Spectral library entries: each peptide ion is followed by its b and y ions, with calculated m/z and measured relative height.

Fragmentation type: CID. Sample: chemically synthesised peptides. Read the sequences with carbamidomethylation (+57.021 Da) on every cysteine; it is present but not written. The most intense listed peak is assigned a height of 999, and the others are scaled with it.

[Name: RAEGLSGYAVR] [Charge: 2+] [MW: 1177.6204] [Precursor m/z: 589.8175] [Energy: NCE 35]
|M/Z|Abund|label|
|---:|---:|---:|
|175.119|208|y1|
|228.146|101|b2|
|264.150|2|b5^2|
|274.187|26|y2|
|283.158|3|y5^2|
|336.177|3|b7^2|
|345.224|35|y3|
|357.188|387|b3|
|414.210|31|b4|
|417.709|52|b8^2|
|453.227|56|b9^2|
|476.248|17|y9^2|
|502.762|15|b10^2|
|508.288|36|y4|
|511.767|12|y10^2|
|527.294|100|b5|
|565.309|112|y5|
|614.326|69|b6|
|652.341|186|y6|
|671.347|265|b7|
|765.425|67|y7|
|822.447|999|y8|
|834.410|363|b8|
|905.448|716|b9|
|951.489|286|y9|
|1004.516|787|b10|
|1022.527|526|y10|
$$$$

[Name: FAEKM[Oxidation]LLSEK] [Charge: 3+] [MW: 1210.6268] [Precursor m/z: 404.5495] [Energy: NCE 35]
|M/Z|Abund|label|
|---:|---:|---:|
|147.113|20|y1|
|182.097|1|y3^2|
|219.113|163|b2|
|238.629|17|b4^2|
|238.639|17|y4^2|
|276.155|9|y2|
|295.181|10|y5^2|
|312.147|35|b5^2|
|348.155|26|b3|
|363.187|366|y3|
|368.689|126|b6^2|
|368.699|126|y6^2|
|425.231|81|b7^2|
|432.747|80|y7^2|
|476.250|194|b4|
|476.271|194|y4|
|497.268|999|y8^2|
|532.786|487|y9^2|
|533.268|348|b9^2|
|589.356|58|y5|
|623.286|46|b5|
|736.370|102|b6|
|736.391|102|y6|
|849.454|7|b7|
|864.486|1|y7|
|936.486|1|b8|
$$$$

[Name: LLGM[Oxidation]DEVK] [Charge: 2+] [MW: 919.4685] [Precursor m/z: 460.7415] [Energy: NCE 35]
|M/Z|Abund|label|
|---:|---:|---:|
|147.113|11|y1|
|227.175|178|b2|
|246.181|46|y2|
|284.197|5|b3|
|319.147|1|y5^2|
|347.657|10|y6^2|
|375.224|12|y3|
|404.199|59|y7^2|
|431.232|8|b4|
|490.251|12|y4|
|546.259|16|b5|
|637.286|14|y5|
|675.302|52|b6|
|694.308|999|y6|
|774.370|25|b7|
|807.392|81|y7|
$$$$

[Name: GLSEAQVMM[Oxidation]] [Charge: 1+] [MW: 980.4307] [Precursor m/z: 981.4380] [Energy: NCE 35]
|M/Z|Abund|label|
|---:|---:|---:|
|297.094|32|y2|
|387.187|19|b4|
|396.162|42|y3|
|458.225|56|b5|
|524.221|114|y4|
|586.283|142|b6|
|595.258|96|y5|
|685.352|999|b7|
|724.300|45|y6|
|811.332|128|y7|
|816.392|670|b8|
|924.417|1|y8|
$$$$

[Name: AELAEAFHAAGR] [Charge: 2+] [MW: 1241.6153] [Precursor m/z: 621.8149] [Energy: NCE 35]
|M/Z|Abund|label|
|---:|---:|---:|
|175.119|3|y1|
|201.087|112|b2|
|232.140|49|y2|
|303.178|104|y3|
|314.171|167|b3|
|329.675|23|y6^2|
|365.193|42|y7^2|
|374.215|299|y4|
|385.208|94|b4|
|429.714|99|y8^2|
|435.211|3|b8^2|
|465.233|368|y9^2|
|506.248|2|b10^2|
|511.274|559|y5|
|514.251|72|b5|
|521.775|999|y10^2|
|534.759|2|b11^2|
|585.288|90|b6|
|586.296|90|y11^2|
|658.342|645|y6|
|729.379|699|y7|
|732.356|79|b7|
|858.422|557|y8|
|869.415|182|b8|
|929.459|349|y9|
|940.452|126|b9|
|1011.489|92|b10|
|1042.543|110|y10|
|1068.511|24|b11|
|1171.585|1|y11|
$$$$

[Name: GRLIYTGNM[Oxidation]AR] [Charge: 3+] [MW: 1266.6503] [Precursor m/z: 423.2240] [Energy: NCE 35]
|M/Z|Abund|label|
|---:|---:|---:|
|123.582|1|y2^2|
|164.111|2|b3^2|
|175.119|133|y1|
|197.099|43|y3^2|
|214.130|80|b2|
|220.653|18|b4^2|
|246.156|453|y2|
|254.121|186|y4^2|
|282.632|432|y5^2|
|327.214|107|b3|
|333.155|859|y6^2|
|352.708|892|b6^2|
|381.219|366|b7^2|
|393.191|371|y3|
|414.687|289|y7^2|
|438.240|145|b8^2|
|440.298|647|b4|
|471.229|44|y8^2|
|507.234|999|y4|
|511.758|595|b9^2|
|547.277|155|b10^2|
|564.256|960|y5|
|603.361|523|b5|
|605.822|6|y10^2|
|665.304|248|y6|
|704.409|210|b6|
|761.430|63|b7|
|828.367|21|y7|
|875.473|7|b8|
|1022.509|1|b9|
$$$$

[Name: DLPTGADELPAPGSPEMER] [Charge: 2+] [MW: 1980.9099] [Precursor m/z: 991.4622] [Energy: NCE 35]
|M/Z|Abund|label|
|---:|---:|---:|
|304.162|5|y2|
|326.171|3|b3|
|427.219|4|b4|
|435.202|12|y3|
|484.240|11|b5|
|487.224|5|y9^2|
|535.750|5|y10^2|
|555.277|28|b6|
|564.245|7|y4|
|592.292|4|y11^2|
|661.297|120|y5|
|670.304|19|b7|
|714.327|19|y13^2|
|748.329|37|y6|
|778.357|10|y15^2|
|799.347|89|b8|
|805.351|29|y7|
|877.407|735|y17^2|
|902.404|743|y8|
|912.431|537|b9|
|973.441|245|y9|
|1009.484|24|b10|
|1070.494|999|y10|
|1080.521|373|b11|
|1177.573|11|b12|
|1183.578|110|y11|
|1234.595|20|b13|
|1312.620|50|y12|
|1321.627|61|b14|
|1418.680|2|b15|
|1427.647|34|y13|
|1498.684|10|y14|
|1547.722|6|b16|
|1555.706|10|y15|
|1656.753|2|y16|
|1678.763|6|b17|
|1753.806|1|y17|
|1807.805|13|b18|
$$$$

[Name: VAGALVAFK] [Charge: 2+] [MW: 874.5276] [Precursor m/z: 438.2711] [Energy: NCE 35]
|M/Z|Abund|label|
|---:|---:|---:|
|147.113|9|y1|
|171.113|274|b2|
|228.134|37|b3|
|289.189|2|y5^2|
|294.181|31|y2|
|299.171|65|b4|
|324.708|1|y6^2|
|353.218|13|y7^2|
|365.218|60|y3|
|388.737|17|y8^2|
|412.255|61|b5|
|464.287|99|y4|
|511.324|35|b6|
|577.371|159|y5|
|582.361|23|b7|
|648.408|30|y6|
|705.429|999|y7|
|729.429|22|b8|
|776.466|168|y8|
$$$$